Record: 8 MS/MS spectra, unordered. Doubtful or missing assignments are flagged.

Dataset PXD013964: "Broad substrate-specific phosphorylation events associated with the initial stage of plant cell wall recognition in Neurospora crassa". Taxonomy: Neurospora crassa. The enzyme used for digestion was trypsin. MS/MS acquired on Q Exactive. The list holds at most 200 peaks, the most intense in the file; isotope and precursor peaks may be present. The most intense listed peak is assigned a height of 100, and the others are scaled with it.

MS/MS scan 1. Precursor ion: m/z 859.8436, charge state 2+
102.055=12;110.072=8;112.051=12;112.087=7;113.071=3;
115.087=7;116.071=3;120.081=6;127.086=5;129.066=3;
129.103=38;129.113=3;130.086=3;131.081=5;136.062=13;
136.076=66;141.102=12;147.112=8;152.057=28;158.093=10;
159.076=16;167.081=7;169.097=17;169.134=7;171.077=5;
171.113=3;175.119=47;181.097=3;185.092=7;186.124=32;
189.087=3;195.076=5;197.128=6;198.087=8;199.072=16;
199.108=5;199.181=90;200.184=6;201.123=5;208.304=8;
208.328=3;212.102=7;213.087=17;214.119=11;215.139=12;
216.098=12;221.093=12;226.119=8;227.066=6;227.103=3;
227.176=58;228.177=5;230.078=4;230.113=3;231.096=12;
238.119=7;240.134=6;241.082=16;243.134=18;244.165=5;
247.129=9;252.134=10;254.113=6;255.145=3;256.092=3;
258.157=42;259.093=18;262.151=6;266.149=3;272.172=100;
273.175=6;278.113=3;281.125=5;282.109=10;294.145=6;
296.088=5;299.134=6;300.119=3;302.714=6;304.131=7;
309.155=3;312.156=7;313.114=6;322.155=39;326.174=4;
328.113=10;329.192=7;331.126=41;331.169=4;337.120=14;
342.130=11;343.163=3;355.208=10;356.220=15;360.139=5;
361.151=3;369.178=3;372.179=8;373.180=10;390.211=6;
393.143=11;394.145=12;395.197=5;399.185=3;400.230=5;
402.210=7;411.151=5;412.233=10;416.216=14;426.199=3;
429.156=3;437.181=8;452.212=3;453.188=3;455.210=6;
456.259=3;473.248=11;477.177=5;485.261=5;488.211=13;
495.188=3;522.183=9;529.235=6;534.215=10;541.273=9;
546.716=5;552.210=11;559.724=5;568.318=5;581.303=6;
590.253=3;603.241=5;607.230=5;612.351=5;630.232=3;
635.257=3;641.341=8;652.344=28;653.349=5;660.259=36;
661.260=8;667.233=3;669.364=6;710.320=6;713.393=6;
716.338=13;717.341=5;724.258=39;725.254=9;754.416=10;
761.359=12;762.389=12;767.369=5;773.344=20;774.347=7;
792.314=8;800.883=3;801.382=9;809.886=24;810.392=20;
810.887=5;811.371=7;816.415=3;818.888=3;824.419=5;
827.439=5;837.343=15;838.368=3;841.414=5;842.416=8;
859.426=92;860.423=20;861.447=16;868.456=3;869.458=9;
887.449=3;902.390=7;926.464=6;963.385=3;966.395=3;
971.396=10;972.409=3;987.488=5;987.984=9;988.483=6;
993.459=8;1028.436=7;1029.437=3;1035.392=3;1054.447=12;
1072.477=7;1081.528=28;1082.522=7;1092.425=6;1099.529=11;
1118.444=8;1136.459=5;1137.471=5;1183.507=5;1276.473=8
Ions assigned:
175.119,y1 +R
322.155,y2 +M(+15.99)
437.181,y3 +D
552.210,y4 +D
667.233,y5 +D
724.258,y6 +G
837.343,y7 +L
227.176,b2 +LL
356.220,b3 +E
485.261,b4 +E
158.093,y1-NH3
258.157,y2-CH4SO
488.211,y4-CH4SO
603.241,y5-CH4SO
660.259,y6-CH4SO
773.344,y7-CH4SO
902.390,y8-CH4SO
1136.459,y10-H3PO4
199.181,a2
372.179,internal LEE
102.055,immonium E
112.087,immonium R-NH3
129.113,immonium R
200.184,a2 iso1
228.177,b2 iso1
661.260,y6-CH4SO iso1
774.347,y7-CH4SO iso1
1137.471,y10-H3PO4 iso1
Putative peptide: LLEET(+79.97)SELGDDDM(+15.99)R
Certainty: 0.70
Other possibilities: LLEETS(+79.97)ELGDDDM(+15.99)R (confidence 0.30)
The fragments leave the site open.

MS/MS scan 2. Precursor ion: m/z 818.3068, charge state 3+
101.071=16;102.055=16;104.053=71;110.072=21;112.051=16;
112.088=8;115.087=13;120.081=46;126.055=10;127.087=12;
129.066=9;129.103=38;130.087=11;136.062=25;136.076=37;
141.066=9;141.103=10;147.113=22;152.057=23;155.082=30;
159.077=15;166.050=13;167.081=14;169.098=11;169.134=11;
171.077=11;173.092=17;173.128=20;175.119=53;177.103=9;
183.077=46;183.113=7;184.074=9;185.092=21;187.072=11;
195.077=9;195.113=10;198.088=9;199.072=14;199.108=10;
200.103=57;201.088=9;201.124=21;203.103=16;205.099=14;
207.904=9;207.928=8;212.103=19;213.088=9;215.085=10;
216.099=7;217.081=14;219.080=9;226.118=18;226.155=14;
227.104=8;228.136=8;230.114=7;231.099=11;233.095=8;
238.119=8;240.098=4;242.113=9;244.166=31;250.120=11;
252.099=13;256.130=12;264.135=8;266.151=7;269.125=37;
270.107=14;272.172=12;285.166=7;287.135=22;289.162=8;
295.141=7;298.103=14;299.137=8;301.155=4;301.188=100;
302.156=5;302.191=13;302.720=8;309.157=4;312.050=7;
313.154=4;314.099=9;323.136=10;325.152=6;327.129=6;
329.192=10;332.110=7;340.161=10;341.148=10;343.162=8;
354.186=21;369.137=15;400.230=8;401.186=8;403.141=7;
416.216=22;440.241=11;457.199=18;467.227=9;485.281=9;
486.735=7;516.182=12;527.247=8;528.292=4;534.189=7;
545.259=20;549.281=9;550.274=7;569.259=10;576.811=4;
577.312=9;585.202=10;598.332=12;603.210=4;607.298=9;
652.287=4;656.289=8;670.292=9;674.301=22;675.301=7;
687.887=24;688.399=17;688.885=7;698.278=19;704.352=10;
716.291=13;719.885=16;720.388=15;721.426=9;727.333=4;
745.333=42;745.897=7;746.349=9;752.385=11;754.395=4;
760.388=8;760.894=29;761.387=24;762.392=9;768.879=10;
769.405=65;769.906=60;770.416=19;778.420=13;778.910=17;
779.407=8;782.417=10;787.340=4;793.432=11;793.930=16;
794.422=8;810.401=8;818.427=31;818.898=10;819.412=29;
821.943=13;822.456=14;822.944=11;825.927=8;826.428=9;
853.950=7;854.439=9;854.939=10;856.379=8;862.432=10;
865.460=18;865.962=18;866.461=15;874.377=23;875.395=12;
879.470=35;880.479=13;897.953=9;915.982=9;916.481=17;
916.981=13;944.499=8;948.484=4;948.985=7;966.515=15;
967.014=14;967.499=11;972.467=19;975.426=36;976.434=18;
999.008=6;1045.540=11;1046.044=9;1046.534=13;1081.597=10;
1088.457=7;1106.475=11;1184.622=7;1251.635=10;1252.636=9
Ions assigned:
147.113,y1 +K
244.166,y2 +P
301.188,y3 +G
416.216,y4 +D
545.259,y5 +E
674.301,y6 +E
745.333,y7 +A
874.377,y8 +E
975.426,y9 +T
1106.475,y10 +M
201.088,b2 +EA
534.189,b5 +DAM(+15.99)
129.103,y1-H2O
130.087,y1-NH3
226.155,y2-H2O
527.247,y5-H2O
656.289,y6-H2O
727.333,y7-H2O
856.379,y8-H2O
1088.457,y10-H2O
183.077,b2-H2O
298.103,b3-H2O
369.137,b4-H2O
516.182,b5-H2O
603.210,b6-H3PO4
716.291,b7-H3PO4
787.340,b8-H3PO4
102.055,a1
173.092,a2
270.107,internal DGP
314.099,internal DTD-H2O
332.110,internal DTD
104.053,immonium M
302.191,y3 iso1
675.301,y6 iso1
976.434,y9 iso1
Putative peptide: EADAM(+15.99)S(+79.97)IADTDMMTEAEEDGPK
Certainty: 0.55
Other possibilities: EADAM(+15.99)SIADT(+79.97)DMMTEAEEDGPK (confidence 0.35)
The fragments leave the site open.

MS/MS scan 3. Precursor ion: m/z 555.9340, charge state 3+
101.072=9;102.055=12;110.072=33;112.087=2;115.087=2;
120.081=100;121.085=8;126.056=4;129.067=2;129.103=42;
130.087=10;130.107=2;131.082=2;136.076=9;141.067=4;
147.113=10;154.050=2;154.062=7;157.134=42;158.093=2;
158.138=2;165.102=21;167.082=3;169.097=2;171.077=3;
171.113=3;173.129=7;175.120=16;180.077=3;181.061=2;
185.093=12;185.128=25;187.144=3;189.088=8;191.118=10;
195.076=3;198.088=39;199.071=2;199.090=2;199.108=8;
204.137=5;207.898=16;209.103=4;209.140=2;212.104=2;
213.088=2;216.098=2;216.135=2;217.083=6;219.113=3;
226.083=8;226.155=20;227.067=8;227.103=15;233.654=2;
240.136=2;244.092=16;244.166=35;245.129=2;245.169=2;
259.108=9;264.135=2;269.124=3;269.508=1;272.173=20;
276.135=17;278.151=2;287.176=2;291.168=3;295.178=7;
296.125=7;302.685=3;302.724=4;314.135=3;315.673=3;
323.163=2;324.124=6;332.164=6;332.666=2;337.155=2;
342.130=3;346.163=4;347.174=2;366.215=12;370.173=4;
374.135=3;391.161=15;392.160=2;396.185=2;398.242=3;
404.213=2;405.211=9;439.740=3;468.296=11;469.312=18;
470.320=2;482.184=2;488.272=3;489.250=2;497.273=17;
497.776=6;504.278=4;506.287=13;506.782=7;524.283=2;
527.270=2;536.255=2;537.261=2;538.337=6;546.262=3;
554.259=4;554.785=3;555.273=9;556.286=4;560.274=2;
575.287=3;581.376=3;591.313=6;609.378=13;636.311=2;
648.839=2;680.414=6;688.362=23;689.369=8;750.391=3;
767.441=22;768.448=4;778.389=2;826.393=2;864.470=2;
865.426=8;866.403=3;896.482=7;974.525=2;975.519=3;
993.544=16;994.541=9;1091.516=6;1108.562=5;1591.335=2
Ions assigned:
147.113,y1 +K
244.166,y2 +P
469.312,y4 +PK
636.311,y5 +S(+79.97)
778.389,y7 +AA
865.426,y8 +S
1091.516,y10 +PE
546.262,y10 2+
185.128,b2 +LA
575.287,b5 +FQD
129.103,y1-H2O
130.087,y1-NH3
226.155,y2-H2O
538.337,y5-H3PO4
609.378,y6-H3PO4
680.414,y7-H3PO4
767.441,y8-H3PO4
896.482,y9-H3PO4
993.544,y10-H3PO4
497.273,y10-H3PO4 2+
1108.562,y11-H3PO4
157.134,a2
296.125,internal PES-H2O
314.135,internal PES
342.130,internal DPE
347.174,internal AFQ
391.161,internal FQD
101.072,immonium Q
102.055,immonium E
120.081,immonium F
121.085,immonium F iso1
130.107,y1-H2O iso1
158.138,a2 iso1
245.169,y2 iso1
470.320,y4 iso1
497.776,y10-H3PO4 2+ iso1
768.448,y8-H3PO4 iso1
994.541,y10-H3PO4 iso1
Putative peptide: LAFQDPESAAS(+79.97)PKPK
Certainty: 0.99
Monoisotopic mass: 1664.7811 Da
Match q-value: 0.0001

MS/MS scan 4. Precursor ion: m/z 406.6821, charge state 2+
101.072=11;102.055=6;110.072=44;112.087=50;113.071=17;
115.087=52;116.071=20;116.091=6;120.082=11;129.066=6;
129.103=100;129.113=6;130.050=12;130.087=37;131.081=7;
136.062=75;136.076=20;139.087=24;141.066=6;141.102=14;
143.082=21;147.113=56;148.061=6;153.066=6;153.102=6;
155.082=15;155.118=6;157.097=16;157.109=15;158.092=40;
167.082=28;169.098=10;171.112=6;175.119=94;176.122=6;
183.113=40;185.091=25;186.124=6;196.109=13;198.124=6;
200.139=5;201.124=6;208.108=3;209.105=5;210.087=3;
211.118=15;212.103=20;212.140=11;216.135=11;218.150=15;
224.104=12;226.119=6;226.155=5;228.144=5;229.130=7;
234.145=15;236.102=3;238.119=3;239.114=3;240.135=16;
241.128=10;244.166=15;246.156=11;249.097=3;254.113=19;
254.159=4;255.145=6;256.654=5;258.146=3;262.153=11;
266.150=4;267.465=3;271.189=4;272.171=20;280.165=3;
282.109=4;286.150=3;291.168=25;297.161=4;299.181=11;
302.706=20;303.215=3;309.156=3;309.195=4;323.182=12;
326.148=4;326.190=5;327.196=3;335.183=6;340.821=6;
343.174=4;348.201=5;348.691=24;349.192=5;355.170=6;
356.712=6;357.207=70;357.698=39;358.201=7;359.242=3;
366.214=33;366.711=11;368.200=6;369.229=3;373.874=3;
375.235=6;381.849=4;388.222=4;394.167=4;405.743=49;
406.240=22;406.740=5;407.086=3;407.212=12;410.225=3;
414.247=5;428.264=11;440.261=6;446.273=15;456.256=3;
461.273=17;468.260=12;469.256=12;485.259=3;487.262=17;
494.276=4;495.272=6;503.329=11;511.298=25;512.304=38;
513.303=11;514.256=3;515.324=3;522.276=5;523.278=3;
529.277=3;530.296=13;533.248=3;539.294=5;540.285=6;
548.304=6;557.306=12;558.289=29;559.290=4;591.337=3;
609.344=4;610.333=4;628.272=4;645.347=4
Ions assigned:
147.113,y1 +K
234.145,y2 +S
291.168,y3 +G
461.273,y5 +GL
548.304,y6 +S
323.182,y7 2+ +P
129.103,y1-H2O
130.087,y1-NH3
216.135,y2-H2O
530.296,y6-H2O
167.082,b2-H3PO4
254.113,b3-H3PO4
Putative peptide: S(+79.97)PSGLGSK
Certainty: 0.98
Monoisotopic mass: 811.3477 Da

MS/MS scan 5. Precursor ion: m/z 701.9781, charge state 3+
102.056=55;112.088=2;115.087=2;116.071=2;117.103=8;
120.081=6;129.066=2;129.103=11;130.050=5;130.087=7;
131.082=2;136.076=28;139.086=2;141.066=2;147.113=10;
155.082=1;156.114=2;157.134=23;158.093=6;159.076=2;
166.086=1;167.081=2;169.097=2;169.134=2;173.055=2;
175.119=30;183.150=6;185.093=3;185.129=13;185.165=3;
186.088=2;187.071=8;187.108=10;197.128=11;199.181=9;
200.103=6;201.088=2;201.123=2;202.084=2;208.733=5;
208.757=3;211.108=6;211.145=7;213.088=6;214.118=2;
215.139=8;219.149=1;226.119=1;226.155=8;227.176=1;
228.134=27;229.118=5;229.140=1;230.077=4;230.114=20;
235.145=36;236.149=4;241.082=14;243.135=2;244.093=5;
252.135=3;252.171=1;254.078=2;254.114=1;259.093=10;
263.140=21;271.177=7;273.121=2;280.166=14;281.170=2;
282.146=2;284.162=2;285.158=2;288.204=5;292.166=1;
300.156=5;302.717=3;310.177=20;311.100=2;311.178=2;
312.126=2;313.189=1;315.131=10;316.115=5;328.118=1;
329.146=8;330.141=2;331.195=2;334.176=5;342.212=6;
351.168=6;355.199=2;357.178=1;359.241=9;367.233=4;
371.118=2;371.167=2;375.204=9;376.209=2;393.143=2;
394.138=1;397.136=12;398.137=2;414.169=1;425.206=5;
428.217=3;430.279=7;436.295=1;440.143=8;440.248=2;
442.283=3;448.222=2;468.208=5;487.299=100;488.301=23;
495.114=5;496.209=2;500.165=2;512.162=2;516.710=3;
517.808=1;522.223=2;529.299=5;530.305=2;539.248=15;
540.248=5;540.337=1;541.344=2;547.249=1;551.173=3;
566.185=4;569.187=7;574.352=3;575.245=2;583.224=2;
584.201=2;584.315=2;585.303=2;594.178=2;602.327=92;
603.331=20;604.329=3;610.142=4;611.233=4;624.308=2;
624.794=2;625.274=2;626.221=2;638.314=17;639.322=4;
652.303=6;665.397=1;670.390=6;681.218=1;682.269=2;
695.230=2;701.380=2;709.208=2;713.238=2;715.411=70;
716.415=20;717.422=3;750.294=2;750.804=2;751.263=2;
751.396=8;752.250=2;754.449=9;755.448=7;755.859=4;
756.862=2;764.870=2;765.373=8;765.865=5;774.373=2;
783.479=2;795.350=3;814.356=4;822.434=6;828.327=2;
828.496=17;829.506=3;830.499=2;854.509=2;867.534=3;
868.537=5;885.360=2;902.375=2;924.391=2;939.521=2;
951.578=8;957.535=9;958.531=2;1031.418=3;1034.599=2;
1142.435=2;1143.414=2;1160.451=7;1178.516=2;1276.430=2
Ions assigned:
175.119,y1 +R
288.204,y2 +L
359.241,y3 +A
430.279,y4 +A
487.299,y5 +G
602.327,y6 +D
715.411,y7 +I
828.496,y8 +I
957.535,y9 +E
263.140,b2 +YV
334.176,b3 +A
448.222,b4 +N
1276.430,b12
158.093,y1-NH3
271.177,y2-NH3
342.212,y3-NH3
584.315,y6-H2O
585.303,y6-NH3
939.521,y9-H2O
575.245,b6-NH3
235.145,a2
129.066,internal GA
157.134,internal AL-CO
159.076,internal GE-CO
173.055,internal DG
185.129,internal AL
186.088,internal AN
187.071,internal GE
199.181,internal II-CO
200.103,internal GAA
201.123,internal ID-CO
202.084,internal NS
215.139,internal EI-CO
227.176,internal II
229.118,internal ID
241.082,internal EE-H2O
243.135,internal EI
244.093,internal DGA
259.093,internal EE
273.121,internal ANS
285.158,internal VAN
313.189,internal GAAL
315.131,internal DGAA
316.115,internal GEE
330.141,internal ANSG
357.178,internal IDGA
102.056,immonium E
112.088,immonium R-NH3
136.076,immonium Y
236.149,a2 iso1
488.301,y5 iso1
603.331,y6 iso1
604.329,y6 iso2
716.415,y7 iso1
717.422,y7 iso2
829.506,y8 iso1
958.531,y9 iso1
Putative peptide: YVANSGS(+79.97)SDGEEIIDGAALR
Certainty: 0.35
Other possibilities: YVANS(+79.97)GSSDGEEIIDGAALR (confidence 0.35); YVANSGSS(+79.97)DGEEIIDGAALR (confidence 0.30)
The fragments leave the site open.

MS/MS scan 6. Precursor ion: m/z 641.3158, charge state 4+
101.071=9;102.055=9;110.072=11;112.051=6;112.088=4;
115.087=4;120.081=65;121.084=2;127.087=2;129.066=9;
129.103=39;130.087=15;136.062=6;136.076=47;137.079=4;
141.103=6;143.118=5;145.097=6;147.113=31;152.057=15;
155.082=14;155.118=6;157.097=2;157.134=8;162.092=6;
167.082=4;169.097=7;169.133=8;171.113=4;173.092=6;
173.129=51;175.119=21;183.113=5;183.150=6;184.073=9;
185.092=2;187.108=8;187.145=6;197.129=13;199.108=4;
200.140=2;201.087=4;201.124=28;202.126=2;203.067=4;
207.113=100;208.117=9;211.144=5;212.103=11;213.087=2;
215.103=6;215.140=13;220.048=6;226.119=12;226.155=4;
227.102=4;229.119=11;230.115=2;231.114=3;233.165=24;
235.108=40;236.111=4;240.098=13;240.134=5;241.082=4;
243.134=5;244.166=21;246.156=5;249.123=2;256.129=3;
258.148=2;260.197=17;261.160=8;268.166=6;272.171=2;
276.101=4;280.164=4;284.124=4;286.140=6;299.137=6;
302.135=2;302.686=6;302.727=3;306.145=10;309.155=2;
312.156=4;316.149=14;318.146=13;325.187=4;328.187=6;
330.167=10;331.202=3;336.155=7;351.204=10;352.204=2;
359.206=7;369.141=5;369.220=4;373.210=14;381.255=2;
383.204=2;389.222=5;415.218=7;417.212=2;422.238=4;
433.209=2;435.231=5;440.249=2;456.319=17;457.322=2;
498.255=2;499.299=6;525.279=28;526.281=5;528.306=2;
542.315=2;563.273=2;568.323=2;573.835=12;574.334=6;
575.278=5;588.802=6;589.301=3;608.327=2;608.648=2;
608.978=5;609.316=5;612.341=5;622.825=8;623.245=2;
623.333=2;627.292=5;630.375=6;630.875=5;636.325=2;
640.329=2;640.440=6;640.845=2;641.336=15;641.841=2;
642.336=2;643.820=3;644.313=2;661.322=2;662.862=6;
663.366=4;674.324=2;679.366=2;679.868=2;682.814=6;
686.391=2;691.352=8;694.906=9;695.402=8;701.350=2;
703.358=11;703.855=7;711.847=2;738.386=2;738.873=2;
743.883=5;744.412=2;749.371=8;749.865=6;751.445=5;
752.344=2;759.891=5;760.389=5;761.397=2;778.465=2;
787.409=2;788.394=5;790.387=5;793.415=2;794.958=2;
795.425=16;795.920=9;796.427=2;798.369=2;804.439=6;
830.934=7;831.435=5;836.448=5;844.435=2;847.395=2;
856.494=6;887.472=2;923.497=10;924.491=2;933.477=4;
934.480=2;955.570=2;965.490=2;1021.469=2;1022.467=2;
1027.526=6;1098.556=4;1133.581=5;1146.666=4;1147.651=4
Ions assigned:
147.113,y1 +K
373.210,y3 +PE
187.108,y3 2+
701.350,y6 +GRD
788.394,y7 +S
798.369,y15 2+
201.124,b2 +SL
316.149,b3 +D
415.218,b4 +V
528.306,b5 +I
129.103,y1-H2O
130.087,y1-NH3
258.148,y2-H2O
1027.526,y10-H3PO4
1098.556,y11-H3PO4
643.820,y13-H3PO4 2+
749.371,y15-H3PO4 2+
183.113,b2-H2O
173.129,a2
102.055,immonium E
112.088,immonium R-NH3
202.126,b2 iso1
Putative peptide: SLDVIPGLTAPNSTAGS(+79.97)ISGRDPEK
Certainty: 0.40
Other possibilities: SLDVIPGLTAPNS(+79.97)TAGSISGRDPEK (confidence 0.25); SLDVIPGLTAPNST(+79.97)AGSISGRDPEK (confidence 0.20)
The fragments leave the site open.

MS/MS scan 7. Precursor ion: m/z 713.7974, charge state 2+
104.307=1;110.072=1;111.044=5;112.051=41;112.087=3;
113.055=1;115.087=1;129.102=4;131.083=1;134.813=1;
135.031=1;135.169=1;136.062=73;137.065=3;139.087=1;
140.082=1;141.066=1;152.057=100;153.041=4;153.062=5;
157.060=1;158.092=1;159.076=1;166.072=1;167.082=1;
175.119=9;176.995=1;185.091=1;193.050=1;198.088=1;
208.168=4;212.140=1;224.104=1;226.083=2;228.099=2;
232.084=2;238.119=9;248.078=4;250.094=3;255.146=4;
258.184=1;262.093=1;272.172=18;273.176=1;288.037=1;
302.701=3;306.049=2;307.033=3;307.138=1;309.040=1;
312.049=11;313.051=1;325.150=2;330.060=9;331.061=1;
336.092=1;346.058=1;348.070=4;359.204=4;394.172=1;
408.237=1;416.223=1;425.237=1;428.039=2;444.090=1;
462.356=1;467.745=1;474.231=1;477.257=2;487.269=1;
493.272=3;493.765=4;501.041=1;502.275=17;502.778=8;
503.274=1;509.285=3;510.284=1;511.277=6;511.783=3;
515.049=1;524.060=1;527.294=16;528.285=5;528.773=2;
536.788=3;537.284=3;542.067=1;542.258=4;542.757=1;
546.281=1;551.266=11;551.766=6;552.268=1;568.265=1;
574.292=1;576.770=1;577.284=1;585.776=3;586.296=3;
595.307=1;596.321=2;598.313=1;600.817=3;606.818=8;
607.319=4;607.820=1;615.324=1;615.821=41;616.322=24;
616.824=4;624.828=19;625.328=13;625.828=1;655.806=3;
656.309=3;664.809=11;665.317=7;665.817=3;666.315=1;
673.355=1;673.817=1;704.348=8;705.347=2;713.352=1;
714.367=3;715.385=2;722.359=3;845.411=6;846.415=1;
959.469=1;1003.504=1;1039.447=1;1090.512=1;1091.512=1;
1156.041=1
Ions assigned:
175.119,y1 +R
272.172,y2 +P
359.204,y3 +S
527.294,y5 +PA
474.231,y8 2+ +PRS(+79.97)
551.266,y10 2+ +PG
159.076,b2 +SA
158.092,y1-NH3
255.146,y2-NH3
509.285,y5-H2O
596.321,y6-H3PO4
425.237,y8-H3PO4 2+
502.275,y10-H3PO4 2+
542.258,y10-H2O 2+
585.776,y11-H3PO4 2+
141.066,b2-H2O
228.099,b3-H3PO4
325.150,b4-H3PO4
131.083,a2
664.809,parent-H3PO4 2+
408.237,internal PGPR
112.087,immonium R-NH3
273.176,y2 iso1
502.778,y10-H3PO4 2+ iso1
510.284,y5-H2O iso1
542.757,y10-H2O 2+ iso1
551.766,y10 2+ iso1
552.268,y10 2+ iso2
665.317,parent-H3PO4 2+ iso1
665.817,parent-H3PO4 2+ iso2
666.315,parent-H3PO4 2+ iso3
Putative peptide: SAS(+79.97)PGPRS(+79.97)PASPR
Certainty: 0.80
Other possibilities: S(+79.97)ASPGPRS(+79.97)PASPR (confidence 0.20)
The fragments leave the site open.

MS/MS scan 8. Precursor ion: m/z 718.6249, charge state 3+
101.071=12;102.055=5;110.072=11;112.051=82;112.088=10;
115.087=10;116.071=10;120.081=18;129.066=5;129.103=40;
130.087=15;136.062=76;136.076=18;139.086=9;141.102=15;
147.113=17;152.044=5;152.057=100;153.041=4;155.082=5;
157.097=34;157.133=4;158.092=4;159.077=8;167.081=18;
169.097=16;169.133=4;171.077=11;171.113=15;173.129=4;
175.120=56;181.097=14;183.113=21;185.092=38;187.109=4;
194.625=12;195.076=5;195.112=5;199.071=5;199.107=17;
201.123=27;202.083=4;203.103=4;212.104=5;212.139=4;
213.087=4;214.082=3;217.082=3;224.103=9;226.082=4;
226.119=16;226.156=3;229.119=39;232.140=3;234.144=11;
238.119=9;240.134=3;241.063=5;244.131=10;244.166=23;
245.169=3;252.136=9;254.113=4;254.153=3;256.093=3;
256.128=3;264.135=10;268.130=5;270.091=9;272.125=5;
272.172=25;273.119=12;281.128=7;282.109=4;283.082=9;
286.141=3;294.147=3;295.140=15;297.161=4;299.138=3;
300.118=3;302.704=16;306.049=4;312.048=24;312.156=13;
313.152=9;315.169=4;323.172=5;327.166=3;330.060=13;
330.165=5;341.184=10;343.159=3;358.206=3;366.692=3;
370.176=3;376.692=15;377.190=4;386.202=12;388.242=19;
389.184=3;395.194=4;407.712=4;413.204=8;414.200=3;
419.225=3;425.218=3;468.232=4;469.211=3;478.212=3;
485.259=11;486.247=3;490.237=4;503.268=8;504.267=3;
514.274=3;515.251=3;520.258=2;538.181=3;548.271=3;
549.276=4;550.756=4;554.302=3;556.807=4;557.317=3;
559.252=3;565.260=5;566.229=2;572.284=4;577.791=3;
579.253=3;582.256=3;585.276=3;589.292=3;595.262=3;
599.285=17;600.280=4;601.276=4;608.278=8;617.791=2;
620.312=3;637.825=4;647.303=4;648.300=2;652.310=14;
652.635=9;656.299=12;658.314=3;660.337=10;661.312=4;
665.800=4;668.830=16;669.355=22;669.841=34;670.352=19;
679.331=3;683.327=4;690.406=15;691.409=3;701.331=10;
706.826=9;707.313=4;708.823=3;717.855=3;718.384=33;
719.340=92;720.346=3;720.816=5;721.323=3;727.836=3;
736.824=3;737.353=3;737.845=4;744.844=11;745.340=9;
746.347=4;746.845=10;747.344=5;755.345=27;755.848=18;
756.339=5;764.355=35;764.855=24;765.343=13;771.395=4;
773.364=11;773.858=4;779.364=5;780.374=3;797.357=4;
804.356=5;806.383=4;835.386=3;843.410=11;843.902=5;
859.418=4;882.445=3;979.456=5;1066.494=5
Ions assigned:
175.120,y1 +R
388.242,y3 +GR
194.625,y3 2+
503.268,y4 +D
252.136,y4 2+
229.119,b2 +LD
330.165,b3 +T
158.092,y1-NH3
485.259,y4-H2O
486.247,y4-NH3
600.280,y5-H2O
601.276,y5-NH3
407.712,y7-H2O 2+
773.364,y14-H3PO4 2+
312.156,b3-H2O
413.204,b4-H3PO4
201.123,a2
112.088,immonium R-NH3
504.267,y4 iso1
Putative peptide: LDTT(+79.97)PT(+79.97)NSSNMTLDDGRR
Certainty: 0.35
Other possibilities: LDTT(+79.97)PTNS(+79.97)SNMTLDDGRR (confidence 0.20); LDTT(+79.97)PTNSS(+79.97)NMTLDDGRR (confidence 0.15); LDTT(+79.97)PTNSSNMT(+79.97)LDDGRR (confidence 0.10)
The fragments leave the site open.